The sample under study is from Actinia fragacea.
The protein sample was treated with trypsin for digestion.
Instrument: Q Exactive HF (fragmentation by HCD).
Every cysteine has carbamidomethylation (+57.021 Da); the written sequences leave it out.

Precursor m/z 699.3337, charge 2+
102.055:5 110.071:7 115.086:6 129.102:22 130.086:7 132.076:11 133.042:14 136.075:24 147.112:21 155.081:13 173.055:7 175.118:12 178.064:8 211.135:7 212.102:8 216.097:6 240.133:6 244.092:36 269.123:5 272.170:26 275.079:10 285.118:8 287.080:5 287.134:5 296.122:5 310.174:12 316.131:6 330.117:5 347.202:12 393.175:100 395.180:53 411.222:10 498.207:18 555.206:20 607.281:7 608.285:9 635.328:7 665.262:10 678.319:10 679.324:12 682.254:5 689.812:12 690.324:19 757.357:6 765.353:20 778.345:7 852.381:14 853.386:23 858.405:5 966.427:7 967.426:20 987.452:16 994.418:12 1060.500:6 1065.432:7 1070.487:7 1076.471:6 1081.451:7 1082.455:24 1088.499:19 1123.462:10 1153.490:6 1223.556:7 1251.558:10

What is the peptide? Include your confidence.
RICPETTETYK (good)

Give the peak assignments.
102.06 imm E, 129.10 y1-H2O, 130.09 y1-NH3, 133.04 imm C(cam), 136.08 imm Y, 147.11 y1, 310.17 y2, 411.22 y3, 690.32 precursor-H2O^2, 757.36 b6, 853.39 y7-H2O, 858.41 b7, 987.45 b8, 1060.50 a9, 1070.49 b9-H2O, 1088.50 b9, 1223.56 y10-H2O, 1251.56 b10

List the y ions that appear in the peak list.
y1, y2 and y3.

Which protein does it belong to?
Digestive cysteine proteinase 2-like (LOC116287294, A0A6P8H074, Actinia tenebrosa), residues 98 to 108.